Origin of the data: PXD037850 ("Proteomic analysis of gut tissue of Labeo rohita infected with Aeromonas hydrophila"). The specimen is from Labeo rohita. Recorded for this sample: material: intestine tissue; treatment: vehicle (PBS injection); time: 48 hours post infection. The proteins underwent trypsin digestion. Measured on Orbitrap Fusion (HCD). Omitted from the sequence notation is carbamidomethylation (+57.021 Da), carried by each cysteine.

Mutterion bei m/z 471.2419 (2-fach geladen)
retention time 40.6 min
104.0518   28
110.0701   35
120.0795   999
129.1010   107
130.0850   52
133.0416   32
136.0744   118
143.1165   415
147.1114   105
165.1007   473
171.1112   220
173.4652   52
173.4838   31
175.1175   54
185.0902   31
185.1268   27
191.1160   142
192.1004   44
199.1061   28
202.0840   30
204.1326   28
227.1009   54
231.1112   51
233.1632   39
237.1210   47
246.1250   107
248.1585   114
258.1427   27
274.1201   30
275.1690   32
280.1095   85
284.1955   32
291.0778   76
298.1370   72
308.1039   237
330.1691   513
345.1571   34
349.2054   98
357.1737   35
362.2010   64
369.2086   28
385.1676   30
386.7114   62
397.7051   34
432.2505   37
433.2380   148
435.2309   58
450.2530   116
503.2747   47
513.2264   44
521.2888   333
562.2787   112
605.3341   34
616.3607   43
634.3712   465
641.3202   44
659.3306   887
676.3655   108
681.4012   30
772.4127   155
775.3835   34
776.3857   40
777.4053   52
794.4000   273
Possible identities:
#1 FCIATTTK (prob. 0.99)
Chemical formula: C41H68N10O13S | Bond coverage: 7 of 7 | Stretches of unproven order: none
Peak identities:
immonium F	120.0795
y6	634.3712
y5	521.2888
y7	794.4000
b2	308.1039
y4	450.2530
y2	248.1585
y1-18	129.1010
y1	147.1114
y3	349.2054
a2	280.1095
y1-17	130.0850
y5-18	503.2747
y6-18	616.3607
y7-18	776.3857
y7^2	397.7051
internal-CIA	345.1571
immonium C(cam)	133.0416
Further peaks fit a co-eluting peptide: GILPEASQK (2+), giving b2 171.1112, y2 275.1690, b3 284.1955, y3 362.2010, y4 433.2380, y5 562.2787, y6 659.3306, y7 772.4127